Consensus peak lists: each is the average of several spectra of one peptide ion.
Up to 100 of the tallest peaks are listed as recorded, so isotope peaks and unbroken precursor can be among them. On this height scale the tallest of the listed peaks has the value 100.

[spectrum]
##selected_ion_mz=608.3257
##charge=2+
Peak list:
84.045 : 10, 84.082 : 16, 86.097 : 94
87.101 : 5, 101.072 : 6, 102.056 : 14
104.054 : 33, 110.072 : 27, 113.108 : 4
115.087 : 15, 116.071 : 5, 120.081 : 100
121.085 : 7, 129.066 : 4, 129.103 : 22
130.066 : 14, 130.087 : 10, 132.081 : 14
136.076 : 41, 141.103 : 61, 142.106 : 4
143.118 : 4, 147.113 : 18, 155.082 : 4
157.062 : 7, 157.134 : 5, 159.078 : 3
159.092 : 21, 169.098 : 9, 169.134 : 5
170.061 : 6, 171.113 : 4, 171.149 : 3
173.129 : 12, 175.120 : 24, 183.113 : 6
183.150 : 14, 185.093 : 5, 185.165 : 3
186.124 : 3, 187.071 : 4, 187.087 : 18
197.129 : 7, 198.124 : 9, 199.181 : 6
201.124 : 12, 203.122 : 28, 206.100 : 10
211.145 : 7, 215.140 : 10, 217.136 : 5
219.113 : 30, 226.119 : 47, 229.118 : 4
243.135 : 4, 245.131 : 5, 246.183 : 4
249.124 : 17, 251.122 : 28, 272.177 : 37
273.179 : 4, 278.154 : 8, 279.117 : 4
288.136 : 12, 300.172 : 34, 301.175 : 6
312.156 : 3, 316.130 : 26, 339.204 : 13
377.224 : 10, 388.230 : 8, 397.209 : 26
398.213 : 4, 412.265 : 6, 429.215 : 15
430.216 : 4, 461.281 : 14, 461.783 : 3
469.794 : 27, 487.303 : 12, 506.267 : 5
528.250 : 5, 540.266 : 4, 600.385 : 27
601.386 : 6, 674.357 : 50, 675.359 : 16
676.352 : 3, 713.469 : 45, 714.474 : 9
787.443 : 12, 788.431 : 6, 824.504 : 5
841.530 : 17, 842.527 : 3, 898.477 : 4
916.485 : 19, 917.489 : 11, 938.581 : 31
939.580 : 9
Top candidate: LWEIPAEVMK, probability 99%
Formula: C57H90N12O15S
Intensity explained: 35%
Identified fragments: y1 = 147.113, y2 = 278.154, y3 = 377.224, y4 = 506.267, y6 = 674.357, y7 = 787.443, y8 = 916.485, b2 = 300.172, b3 = 429.215, y1-H2O = 129.103, y1-NH3 = 130.087, y8-H2O = 898.477, a2 = 272.177, internal-PAEV = 397.209, internal-PAEVM = 528.250, imm E-H2O = 84.045, imm K-NH3 = 84.082, imm L/I = 86.097, imm E = 102.056, imm M = 104.054, imm W = 159.092, imm L/I iso1 = 87.101, a2 iso1 = 273.179, b2 iso1 = 301.175, internal-PAEV iso1 = 398.213, b3 iso1 = 430.216, y6 iso1 = 675.359, y6 iso2 = 676.352, y8 iso1 = 917.489

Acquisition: The sample was obtained from Escherichia coli. Frag. method: HCD.